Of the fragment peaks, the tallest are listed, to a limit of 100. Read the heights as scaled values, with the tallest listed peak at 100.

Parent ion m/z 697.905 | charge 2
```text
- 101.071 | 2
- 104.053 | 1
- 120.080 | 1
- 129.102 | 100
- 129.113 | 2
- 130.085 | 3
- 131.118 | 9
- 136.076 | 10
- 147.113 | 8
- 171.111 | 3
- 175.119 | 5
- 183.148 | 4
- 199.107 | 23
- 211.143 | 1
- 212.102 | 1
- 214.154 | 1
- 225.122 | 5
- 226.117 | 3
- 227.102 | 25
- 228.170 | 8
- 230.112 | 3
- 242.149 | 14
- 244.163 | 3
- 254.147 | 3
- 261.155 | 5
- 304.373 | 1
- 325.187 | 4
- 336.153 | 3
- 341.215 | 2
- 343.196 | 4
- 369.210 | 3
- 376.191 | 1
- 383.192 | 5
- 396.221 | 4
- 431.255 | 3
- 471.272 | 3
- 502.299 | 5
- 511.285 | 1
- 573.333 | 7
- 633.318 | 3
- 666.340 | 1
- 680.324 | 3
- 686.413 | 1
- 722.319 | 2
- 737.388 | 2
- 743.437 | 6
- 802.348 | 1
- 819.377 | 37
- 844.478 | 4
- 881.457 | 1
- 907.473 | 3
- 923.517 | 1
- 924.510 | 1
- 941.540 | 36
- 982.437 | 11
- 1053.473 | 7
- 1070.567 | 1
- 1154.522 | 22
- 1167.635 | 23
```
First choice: VKPEPTGLAAGLNK (prob. 0.99)
Calculated mass: 1393.7929 Da; Share of listed intensity explained: 52%; Specificity: one end was not made by the enzyme; Order not fixed by the main ion series: V1-K2
Explained peaks: 147.113 is y1+, 261.155 is y2+, 431.255 is y4+, 502.299 is y5+, 573.333 is y6+, 686.413 is y7+, 743.437 is y8+, 844.478 is y9+, 941.540 is y10+, 471.272 is y10++, 1070.567 is y11+, 1167.635 is y12+, 228.170 is b2+, 511.285 is b11++, 129.102 is y1-H2O+, 130.085 is y1-NH3+, 923.517 is y10-H2O+, 924.510 is y10-NH3+, 211.143 is b2-NH3+, 242.149 is int GLA, 343.196 is int TGLA, 369.210 is int PTGL

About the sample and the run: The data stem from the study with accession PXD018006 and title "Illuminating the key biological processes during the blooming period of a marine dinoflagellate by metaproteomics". The sample comes from Prorocentrum donghaiense. Sample details: material: cells (field phytoplankton); setting: coastal sea, dinoflagellate bloom area; extract: tryptic peptides, high-pH reversed-phase fraction. Proteins were subjected to digestion with trypsin. Acquisition: HCD on Q Exactive HF.